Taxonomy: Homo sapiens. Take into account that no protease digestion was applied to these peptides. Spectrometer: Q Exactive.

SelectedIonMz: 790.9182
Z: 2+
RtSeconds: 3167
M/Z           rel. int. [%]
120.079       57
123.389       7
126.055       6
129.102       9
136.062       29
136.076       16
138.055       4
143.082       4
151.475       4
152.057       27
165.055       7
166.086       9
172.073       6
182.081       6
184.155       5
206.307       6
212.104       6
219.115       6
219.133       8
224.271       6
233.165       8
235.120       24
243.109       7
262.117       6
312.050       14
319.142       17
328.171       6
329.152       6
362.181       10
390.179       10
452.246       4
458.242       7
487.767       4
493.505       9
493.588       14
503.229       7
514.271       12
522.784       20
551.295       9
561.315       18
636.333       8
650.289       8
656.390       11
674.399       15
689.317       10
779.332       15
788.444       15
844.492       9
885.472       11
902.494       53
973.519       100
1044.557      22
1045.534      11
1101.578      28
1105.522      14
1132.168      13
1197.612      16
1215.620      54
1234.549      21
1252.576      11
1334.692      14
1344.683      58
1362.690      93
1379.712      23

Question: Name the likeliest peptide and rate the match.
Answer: HPNIVINNAAGNFIS (prob. 99%)

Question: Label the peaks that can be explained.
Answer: 219.133 [y2 +IS], 235.120 [b2 +HP], 561.315 [b5 +NIV], 674.399 [b6 +I], 788.444 [b7 +N], 902.494 [b8 +N], 973.519 [b9 +A], 1044.557 [b10 +A], 522.784 [b10(2+)], 1101.578 [b11 +G], 551.295 [b11(2+)], 1215.620 [b12 +N], 1362.690 [b13 +F], 656.390 [b6-18], 885.472 [b8-17], 514.271 [b10-17(2+)], 1197.612 [b12-18], 1344.683 [b13-18], 1334.692 [a13], 143.082 [internal AA], 172.073 [internal GN], 212.104 [internal PN], 243.109 [internal AGN], 262.117 [internal NF], 319.142 [internal GNF], 390.179 [internal AGNF], 120.079 [F immonium]

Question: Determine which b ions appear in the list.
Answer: b2, b5, b6, b7, b8, b9, b10, b11, b12 and b13.